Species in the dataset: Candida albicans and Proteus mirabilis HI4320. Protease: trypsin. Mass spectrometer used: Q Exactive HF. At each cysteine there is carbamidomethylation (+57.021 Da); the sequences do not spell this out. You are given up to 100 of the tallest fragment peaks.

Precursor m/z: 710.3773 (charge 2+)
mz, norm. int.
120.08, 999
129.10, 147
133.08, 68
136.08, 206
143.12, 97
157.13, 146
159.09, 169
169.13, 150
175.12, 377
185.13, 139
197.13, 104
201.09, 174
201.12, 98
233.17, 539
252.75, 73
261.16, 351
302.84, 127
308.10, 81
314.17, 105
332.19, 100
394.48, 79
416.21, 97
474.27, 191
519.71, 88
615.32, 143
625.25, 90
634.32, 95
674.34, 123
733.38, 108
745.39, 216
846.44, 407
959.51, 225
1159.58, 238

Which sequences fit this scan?
FLAELTAAEGLER (99%)

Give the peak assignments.
ion	m/z
y1	175.12
y4	474.27
y6	674.34
y7	745.39
y8	846.44
y9	959.51
y11	1159.58
b2	261.16
b3	332.19
a2	233.17
internal-LA-CO	157.13
internal-LA	185.13
internal-AE	201.09
internal-LAE	314.17
Imm-F	120.08

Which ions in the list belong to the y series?
y1, y4, y6, y7, y8, y9 and y11.

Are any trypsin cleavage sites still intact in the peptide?
Missed cleavages: none.

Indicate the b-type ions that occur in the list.
b2 and b3.